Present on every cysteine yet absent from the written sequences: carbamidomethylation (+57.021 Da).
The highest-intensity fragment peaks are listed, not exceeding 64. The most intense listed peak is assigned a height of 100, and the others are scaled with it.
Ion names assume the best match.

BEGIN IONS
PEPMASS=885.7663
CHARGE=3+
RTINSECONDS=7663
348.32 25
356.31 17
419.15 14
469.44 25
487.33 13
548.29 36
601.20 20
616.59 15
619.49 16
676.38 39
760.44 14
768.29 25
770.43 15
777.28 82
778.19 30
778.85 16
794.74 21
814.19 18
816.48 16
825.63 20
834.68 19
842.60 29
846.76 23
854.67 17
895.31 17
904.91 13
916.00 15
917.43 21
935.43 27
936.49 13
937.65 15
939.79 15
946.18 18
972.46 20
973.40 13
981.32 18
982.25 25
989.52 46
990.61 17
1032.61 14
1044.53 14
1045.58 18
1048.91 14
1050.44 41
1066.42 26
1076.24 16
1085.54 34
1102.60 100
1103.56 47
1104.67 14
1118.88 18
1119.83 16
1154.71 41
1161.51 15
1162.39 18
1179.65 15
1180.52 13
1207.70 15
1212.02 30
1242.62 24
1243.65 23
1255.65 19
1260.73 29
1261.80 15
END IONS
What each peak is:
- y3 +NSK, 348.32
- y4 +A, 419.15
- y5 +E, 548.29
- y6 +Q, 676.38
- y9 +GTT, 935.43
- y10 +D, 1050.44
- y11 +E, 1179.65
- b4, 487.33
- b8, 989.52
- b9 +L, 1102.60
- b11 +GT, 1260.73
- b21++, 1154.71
- b22++ +N, 1212.02
- y9-H2O, 917.43
- y11-H2O, 1161.51
- b19-H2O++, 1045.58
- y7 or y15++, 777.28
- y9 M+1, 936.49
- b9 M+1, 1103.56
- y11 M+1, 1180.52
- b11 M+1, 1261.80
Suggested sequence: (+42.01)-MLSIFKNLLGTSEEDGTTQEANSK (very strong, 98%)
Modified residues: acetylation on the N-terminus
Formula: C112H183N29O43S
Precursor mass error: +1.0 ppm
Explained intensity: 46%
Backbone bonds with an ion: 12 of 23
Source protein: Uncharacterized heme-binding protein C330.03c (SPCC330.03c, O74875)
Observed mass: 2654.277 Da
Residues the ladder does not order: M1-I4, F5-L8, G10-T11, S12-E13, G16-T18, S23-K24

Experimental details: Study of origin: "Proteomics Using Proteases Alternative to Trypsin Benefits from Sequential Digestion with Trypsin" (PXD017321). The biological source of the sample is Schizosaccharomyces pombe OY26. Sample conditions: strain: oy26; material: whole cell lysate; extract: in-gel digest with AspN. Enzymatic digestion was performed using Asp-N. MS instrument: LTQ Orbitrap Elite | fragmentation: CID. Fragments were measured at unit resolution, so match them within 0.5 m/z.